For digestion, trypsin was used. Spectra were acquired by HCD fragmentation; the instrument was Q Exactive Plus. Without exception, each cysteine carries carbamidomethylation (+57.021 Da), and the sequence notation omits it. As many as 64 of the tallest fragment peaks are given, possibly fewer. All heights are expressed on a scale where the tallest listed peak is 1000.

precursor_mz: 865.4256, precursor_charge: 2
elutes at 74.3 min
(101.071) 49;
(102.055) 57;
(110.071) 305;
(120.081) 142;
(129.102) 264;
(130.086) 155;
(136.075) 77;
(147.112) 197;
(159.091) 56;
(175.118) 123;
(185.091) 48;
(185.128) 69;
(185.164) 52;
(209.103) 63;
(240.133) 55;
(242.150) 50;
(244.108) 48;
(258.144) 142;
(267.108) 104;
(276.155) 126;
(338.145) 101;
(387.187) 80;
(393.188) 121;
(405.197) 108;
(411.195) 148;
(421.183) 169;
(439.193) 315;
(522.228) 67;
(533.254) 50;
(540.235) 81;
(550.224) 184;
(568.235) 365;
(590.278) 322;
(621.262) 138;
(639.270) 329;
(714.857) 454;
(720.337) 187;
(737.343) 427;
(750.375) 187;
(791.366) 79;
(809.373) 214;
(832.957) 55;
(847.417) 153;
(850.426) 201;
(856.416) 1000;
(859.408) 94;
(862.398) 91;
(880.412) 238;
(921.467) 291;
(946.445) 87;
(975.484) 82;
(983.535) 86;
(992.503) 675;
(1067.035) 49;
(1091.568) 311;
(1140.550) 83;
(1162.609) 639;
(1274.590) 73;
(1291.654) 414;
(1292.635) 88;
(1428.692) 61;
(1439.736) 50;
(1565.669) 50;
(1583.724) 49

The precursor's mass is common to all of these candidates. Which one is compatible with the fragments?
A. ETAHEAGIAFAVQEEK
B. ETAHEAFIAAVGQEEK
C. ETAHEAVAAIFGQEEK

C, that is, ETAHEAVAAIFGQEEK.

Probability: 99%
Assignments:
m/z 101.07: Q immonium
m/z 102.06: a1
m/z 110.07: H immonium
m/z 120.08: F immonium
m/z 129.10: y1-H2O
m/z 130.09: y1-NH3
m/z 147.11: y1
m/z 185.13: int AI
m/z 209.10: int AH
m/z 242.15: int AVA
m/z 258.14: y2-H2O
m/z 267.11: int HE
m/z 276.16: y2
m/z 338.15: int AHE
m/z 387.19: y3-H2O
m/z 405.20: y3
m/z 411.20: a4
m/z 421.18: b4-H2O
m/z 439.19: b4
m/z 533.25: y4
m/z 540.24: a5
m/z 550.22: b5-H2O
m/z 568.24: b5
m/z 590.28: y5
m/z 621.26: b6-H2O
m/z 639.27: b6
m/z 714.86: y13++
m/z 737.34: y6
m/z 750.38: y14++
m/z 791.37: b8-H2O
m/z 809.37: b8
m/z 850.43: y7
m/z 856.42: parent-H2O++
m/z 862.40: b9-H2O
m/z 880.41: b9
m/z 921.47: y8
m/z 975.48: b10-H2O
m/z 992.50: y9
m/z 1091.57: y10
m/z 1162.61: y11
m/z 1291.65: y12
m/z 1428.69: y13
m/z 1583.72: b15